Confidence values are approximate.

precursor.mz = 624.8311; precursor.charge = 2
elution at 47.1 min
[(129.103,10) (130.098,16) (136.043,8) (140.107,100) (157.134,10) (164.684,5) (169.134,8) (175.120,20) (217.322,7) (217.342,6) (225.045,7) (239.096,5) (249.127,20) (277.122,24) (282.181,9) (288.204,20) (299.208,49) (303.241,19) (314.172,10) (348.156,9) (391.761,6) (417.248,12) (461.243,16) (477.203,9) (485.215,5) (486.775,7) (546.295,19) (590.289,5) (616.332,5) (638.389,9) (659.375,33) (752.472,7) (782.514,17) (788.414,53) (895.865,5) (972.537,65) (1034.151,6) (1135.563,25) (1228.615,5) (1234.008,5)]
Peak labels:
mz,ion
175.120,y1
288.204,y2
417.248,y3
546.295,y4
659.375,y5
788.414,y6
1135.563,y8
461.243,b3
590.289,b4
477.203,internal-M[+15.9949]K[+72.0211]E
Match: LM[+15.9949]K[+72.0211]ELEEIR - 75%
Neutral mass: 1247.648 Da

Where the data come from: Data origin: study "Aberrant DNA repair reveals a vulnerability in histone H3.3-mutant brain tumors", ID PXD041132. The sample analysed here came from Homo sapiens. The sample: run type: blank. The protease used was trypsin. MS/MS on Q Exactive HF, fragmentation by HCD.